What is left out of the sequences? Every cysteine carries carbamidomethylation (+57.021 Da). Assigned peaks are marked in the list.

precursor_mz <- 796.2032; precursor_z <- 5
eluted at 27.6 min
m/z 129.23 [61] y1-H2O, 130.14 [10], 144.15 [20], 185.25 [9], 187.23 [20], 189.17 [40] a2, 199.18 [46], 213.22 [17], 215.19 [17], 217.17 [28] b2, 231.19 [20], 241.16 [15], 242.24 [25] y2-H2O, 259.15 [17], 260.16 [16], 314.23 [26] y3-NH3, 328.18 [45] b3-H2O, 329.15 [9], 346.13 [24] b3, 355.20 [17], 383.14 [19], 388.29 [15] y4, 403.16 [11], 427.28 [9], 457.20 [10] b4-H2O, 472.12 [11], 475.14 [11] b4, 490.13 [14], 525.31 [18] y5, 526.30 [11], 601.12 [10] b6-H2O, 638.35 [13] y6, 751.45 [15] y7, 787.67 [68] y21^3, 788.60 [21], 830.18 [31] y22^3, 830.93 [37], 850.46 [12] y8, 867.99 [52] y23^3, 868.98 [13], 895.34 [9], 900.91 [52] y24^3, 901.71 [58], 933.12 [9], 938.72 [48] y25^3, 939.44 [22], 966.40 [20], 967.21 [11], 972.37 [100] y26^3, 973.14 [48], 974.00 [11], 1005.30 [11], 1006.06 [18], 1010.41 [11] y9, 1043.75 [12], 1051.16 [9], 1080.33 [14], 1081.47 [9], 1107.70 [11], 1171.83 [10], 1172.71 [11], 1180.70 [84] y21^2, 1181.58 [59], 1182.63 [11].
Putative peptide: DTEESGDDDVTIVLKPGPQTEQQKENLCVLLHGALK, probability 99%
Modified residues: only the fixed ones | Backbone bonds with an ion: 15 of 35 | From protein: Integrator complex subunit 14 (IntS14, Q9VPY0) | Location: 353-388 | Neutral mass: 3975.980 Da

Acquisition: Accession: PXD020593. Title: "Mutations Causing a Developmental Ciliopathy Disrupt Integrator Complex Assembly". Species listed for the study: Drosophila melanogaster and Homo sapiens. Proteolysis: trypsin. The mass spectrometer used for acquisition was Orbitrap Fusion. Low-resolution MS/MS; allow 0.5 m/z on fragment masses.